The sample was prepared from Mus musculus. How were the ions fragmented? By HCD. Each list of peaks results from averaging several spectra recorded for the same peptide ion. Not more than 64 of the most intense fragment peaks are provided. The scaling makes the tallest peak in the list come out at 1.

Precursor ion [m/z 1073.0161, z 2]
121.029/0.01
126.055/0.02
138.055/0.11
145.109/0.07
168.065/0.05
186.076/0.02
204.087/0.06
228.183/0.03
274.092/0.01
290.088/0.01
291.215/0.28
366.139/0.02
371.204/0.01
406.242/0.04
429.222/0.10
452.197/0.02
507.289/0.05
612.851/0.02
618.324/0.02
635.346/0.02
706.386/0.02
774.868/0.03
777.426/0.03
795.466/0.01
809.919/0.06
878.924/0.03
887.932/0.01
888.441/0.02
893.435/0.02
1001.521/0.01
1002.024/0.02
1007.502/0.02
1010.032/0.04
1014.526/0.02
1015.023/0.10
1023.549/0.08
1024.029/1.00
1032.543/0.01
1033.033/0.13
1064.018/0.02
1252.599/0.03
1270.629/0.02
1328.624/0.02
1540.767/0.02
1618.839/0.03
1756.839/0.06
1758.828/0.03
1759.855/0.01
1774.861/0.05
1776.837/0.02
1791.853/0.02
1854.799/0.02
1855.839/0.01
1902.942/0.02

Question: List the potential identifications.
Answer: [iTRAQ4plex]-SQS[Phospho]PLRGGMTEAAQTDK[iTRAQ4plex]
Confidence: probable, 85%
Also possible: [iTRAQ4plex]-S[Phospho]QSPLRGGMTEAAQTDK[iTRAQ4plex], unlikely, 15%

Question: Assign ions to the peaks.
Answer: cleaved tag (145.109), y1 (291.215), y2 (406.242), b3-H3PO4 (429.222), y3 (507.289), y4-NH3 (618.324), y4 (635.346), y5 (706.386), y6 (777.426), b6-H3PO4 (795.466), y14 2+ (809.919), b16-H3PO4 2+ (878.924), b6 (893.435), p-H3PO4 2+ (1024.029), p-H2O 2+ (1064.018), y11 (1252.599), b11-H3PO4 (1270.629), b14-H3PO4 (1540.767), y14 (1618.839), b16-H3PO4 (1756.839), b16 (1854.799)

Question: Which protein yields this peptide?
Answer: BAG family molecular chaperone regulator 3 (Bag3, Q9JLV1), residues 136 to 152.